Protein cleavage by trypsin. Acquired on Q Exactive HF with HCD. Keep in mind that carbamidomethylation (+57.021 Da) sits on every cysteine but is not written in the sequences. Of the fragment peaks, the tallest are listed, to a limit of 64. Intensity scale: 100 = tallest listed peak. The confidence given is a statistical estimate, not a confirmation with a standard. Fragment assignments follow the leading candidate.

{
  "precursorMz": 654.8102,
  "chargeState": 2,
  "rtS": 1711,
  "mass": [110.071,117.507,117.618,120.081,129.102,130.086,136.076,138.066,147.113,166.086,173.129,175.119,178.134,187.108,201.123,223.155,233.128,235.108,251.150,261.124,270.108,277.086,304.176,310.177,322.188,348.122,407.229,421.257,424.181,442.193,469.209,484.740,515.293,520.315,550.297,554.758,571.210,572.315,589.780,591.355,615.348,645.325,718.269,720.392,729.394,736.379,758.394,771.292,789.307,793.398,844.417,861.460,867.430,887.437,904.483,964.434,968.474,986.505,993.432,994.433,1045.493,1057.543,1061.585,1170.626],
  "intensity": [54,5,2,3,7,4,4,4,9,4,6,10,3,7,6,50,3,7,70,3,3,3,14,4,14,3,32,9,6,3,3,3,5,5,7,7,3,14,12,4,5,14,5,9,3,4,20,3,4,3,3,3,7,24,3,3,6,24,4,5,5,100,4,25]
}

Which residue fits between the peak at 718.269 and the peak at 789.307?
The step is 71.038; alanine (A) has residue mass 71.037 and matches it.

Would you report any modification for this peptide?
Yes; cyclisation to pyroglutamate on the N-terminus and oxidation on M6.

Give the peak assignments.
{"y1 +K": 147.113, "y2 +Y": 310.177, "y3 +P": 407.229, "y4 +L": 520.315, "y5 +A": 591.355, "y6 +E": 720.392, "y7 +M[Oxidation]": 867.430, "y8 +T": 968.474, "y8²⁺": 484.740, "b3 +[Gln->pyro-Glu]-QAS": 270.108, "b5 +AT": 442.193, "b7 +M[Oxidation]E": 718.269, "b8 +A": 789.307, "y1-H2O": 129.102, "y1-NH3": 130.086, "y8-CH4SO": 904.483, "b5-H2O": 424.181, "b8-H2O": 771.292, "immonium Y": 136.076}

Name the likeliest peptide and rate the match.
1. [Gln->pyro-Glu]-QASATM[Oxidation]EALPYK 99%
Likely also present: HLAVEWGPSGVR (2+), giving y1 175.119, b2 251.150, b3 322.188, b4 421.257, y5 515.293, b5 550.297, y6 572.315, b6 736.379, y7 758.394, b7 793.398, y8 887.437, y9 986.505, y10 1057.543, y11 1170.626